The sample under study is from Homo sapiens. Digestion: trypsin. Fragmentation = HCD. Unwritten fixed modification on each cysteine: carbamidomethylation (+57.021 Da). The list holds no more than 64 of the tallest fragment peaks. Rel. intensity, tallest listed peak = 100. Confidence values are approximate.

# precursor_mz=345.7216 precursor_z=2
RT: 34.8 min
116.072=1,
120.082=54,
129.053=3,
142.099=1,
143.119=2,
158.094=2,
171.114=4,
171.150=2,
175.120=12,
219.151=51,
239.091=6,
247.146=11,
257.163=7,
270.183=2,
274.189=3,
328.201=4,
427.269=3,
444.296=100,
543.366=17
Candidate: FVVAVR
How sure: 0.95
PTMs: none
Formula: C33H55N9O7
Theoretical neutral mass: 689.4224 Da
Matched intensity: 96%
Bonds covered: 4 of 5
Protein: Protein mono-ADP-ribosyltransferase PARP12 (PARP12, Q9H0J9)
Observed mass: 689.429 Da
What each peak is:
116.072=1 "?",
120.082=54 "F immonium",
129.053=3 "?",
142.099=1 "?",
143.119=2 "internal VA-CO",
158.094=2 "y1-NH3",
171.114=4 "internal VA",
171.150=2 "?",
175.120=12 "y1",
219.151=51 "a2",
239.091=6 "?",
247.146=11 "b2",
257.163=7 "y2-NH3",
270.183=2 "internal VVA",
274.189=3 "y2",
328.201=4 "b3-H2O",
427.269=3 "y4-NH3",
444.296=100 "y4",
543.366=17 "y5"